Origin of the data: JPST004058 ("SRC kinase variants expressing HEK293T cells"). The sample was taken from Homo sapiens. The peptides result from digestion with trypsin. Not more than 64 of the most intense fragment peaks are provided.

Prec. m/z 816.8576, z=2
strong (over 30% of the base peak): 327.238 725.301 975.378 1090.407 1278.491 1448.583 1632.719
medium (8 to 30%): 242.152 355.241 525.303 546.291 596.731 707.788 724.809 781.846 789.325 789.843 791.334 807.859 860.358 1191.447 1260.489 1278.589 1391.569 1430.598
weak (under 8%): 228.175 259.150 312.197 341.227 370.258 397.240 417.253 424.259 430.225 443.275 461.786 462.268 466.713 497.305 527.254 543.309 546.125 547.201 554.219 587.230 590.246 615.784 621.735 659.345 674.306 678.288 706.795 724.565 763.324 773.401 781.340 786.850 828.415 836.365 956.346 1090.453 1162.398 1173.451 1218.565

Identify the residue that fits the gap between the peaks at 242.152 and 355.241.
Between the peaks lies a gap of 113.089, matching leucine or isoleucine (L/I), for which the residue mass is 113.084.

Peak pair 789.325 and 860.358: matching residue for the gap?
For a gap of 71.033, the match is alanine (A), with residue mass 71.037.

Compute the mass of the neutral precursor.
1631.701 Da, the result of (m/z minus 1.00728) times 2.

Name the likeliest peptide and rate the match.
ALGLSTDDAY[+79.9663]EELR
Certainty: 0.99

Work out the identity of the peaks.
242.152 [b3] | 327.238 [a4] | 355.241 [b4] | 417.253 [y3] | 424.259 [b5-H2O] | 525.303 [b6-H2O] | 543.309 [b6] | 546.291 [y4] | 587.230 [y9-H2O^2+] | 724.809 [y12^2+] | 781.340 [y13^2+] | 781.846 [y13^2+ M+1] | 789.325 [y5] | 807.859 [precursor-H2O^2+] | 860.358 [y6] | 975.378 [y7] | 1090.407 [y8] | 1173.451 [y9-H2O] | 1191.447 [y9] | 1260.489 [y10-H2O] | 1278.491 [y10] | 1391.569 [y11] | 1430.598 [y12-H2O] | 1448.583 [y12] | 1632.719 [precursor]

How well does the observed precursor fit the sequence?
The calculated value is m/z 816.8613, and the resulting error is -4.5 ppm.

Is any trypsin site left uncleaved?
Missed cleavages: none.